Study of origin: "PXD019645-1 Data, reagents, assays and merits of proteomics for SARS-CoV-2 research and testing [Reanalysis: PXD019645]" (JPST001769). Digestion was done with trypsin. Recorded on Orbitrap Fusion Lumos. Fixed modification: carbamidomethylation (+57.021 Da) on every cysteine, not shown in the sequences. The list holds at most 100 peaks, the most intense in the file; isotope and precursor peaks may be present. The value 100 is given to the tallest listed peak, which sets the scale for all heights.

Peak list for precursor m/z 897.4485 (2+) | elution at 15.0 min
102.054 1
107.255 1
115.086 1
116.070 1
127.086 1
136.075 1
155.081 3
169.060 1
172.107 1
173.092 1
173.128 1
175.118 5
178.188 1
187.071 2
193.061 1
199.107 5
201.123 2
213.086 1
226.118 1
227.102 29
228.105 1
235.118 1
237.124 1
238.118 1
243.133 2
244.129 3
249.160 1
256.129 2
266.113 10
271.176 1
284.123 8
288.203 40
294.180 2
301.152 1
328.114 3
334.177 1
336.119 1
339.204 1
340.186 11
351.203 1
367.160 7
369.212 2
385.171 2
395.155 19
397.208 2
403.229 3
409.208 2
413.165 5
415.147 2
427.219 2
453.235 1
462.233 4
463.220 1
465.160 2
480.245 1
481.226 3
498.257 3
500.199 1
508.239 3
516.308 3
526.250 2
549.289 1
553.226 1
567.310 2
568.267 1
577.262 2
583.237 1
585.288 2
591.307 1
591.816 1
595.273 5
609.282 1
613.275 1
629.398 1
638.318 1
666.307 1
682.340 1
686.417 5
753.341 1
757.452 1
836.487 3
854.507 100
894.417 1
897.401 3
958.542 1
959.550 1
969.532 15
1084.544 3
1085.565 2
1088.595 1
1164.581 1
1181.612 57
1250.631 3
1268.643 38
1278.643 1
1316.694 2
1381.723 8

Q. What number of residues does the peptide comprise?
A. 17 residues.

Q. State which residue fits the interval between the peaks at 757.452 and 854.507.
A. A residue mass of 97.053, that of proline (P), matches the observed gap of 97.055.

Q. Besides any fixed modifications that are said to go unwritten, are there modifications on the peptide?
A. No, none to report.

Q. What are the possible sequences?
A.
* EGPELSPDDPAGLLDLR - near certain, 99%

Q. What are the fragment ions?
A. a1 at 102.054, internal-GP-CO at 127.086, internal-GP at 155.081, b2-H2O at 169.060, internal-LS-CO at 173.128, y1 at 175.118, b2 at 187.071, internal-PE-CO at 199.107, internal-LS at 201.123, internal-PD at 213.086, internal-PAG at 226.118, internal-PE at 227.102, internal-PE 13C at 228.105, internal-EL at 243.133, a3 at 256.129, b3-H2O at 266.113, y2-NH3 at 271.176, b3 at 284.123, y2 at 288.203, internal-PDD at 328.114, internal-PAGL at 339.204, internal-PEL at 340.186, a4 at 385.171, b4-H2O at 395.155, internal-GPEL at 397.208, y3 at 403.229, b4 at 413.165, internal-SPDD at 415.147, internal-PELS at 427.219, a5 at 498.257, b5-H2O at 508.239, y4 at 516.308, b5 at 526.250, internal-PDDPAG at 553.226, internal-PAGLLD at 567.310, a6 at 585.288, y11 2+ at 591.307, b6-H2O at 595.273, b6 at 613.275, y5 at 629.398, y6 at 686.417, y7 at 757.452, y8 at 854.507, y9 at 969.532, y11-NH3 at 1164.581, y11 at 1181.612, y12-H2O at 1250.631, y12 at 1268.643, y13 at 1381.723

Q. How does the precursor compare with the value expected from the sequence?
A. Calculation gives m/z 897.4494, hence an error of -1.0 ppm.

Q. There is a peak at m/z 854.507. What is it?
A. m/z 854.507 is labelled y8, which refers to the last 8 residues (PAGLLDLR), charge 1+.